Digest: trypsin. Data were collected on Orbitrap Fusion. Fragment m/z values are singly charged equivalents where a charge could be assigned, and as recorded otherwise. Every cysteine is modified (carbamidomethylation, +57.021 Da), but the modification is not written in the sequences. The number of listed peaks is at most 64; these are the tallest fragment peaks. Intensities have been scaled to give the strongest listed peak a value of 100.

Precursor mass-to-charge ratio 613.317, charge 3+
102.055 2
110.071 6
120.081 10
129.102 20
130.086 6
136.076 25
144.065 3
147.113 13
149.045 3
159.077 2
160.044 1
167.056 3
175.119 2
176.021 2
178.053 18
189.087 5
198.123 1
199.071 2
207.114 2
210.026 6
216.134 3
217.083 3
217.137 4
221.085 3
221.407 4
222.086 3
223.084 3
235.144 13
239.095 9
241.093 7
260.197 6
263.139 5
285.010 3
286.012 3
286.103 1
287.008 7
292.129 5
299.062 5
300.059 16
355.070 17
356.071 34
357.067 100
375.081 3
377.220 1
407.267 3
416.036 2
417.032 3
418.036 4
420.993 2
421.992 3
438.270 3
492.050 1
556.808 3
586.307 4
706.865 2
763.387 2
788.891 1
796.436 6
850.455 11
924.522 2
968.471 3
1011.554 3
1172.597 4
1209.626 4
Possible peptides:
1. VYYAGLPSHPQHELAR | fairly confident, 90%
Modifications: none
Bonds covered: 4 of 15
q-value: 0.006
Residues the ladder does not order: V1-Y2, Y3-L6, P7-H9, P10-A15
Explained peaks: imm(E) = 102.055, imm(H) = 110.071, imm(Y) = 136.076, y1 = 175.119, a2 = 235.144, b2 = 263.139, y10(2+) = 586.307, y7 = 850.455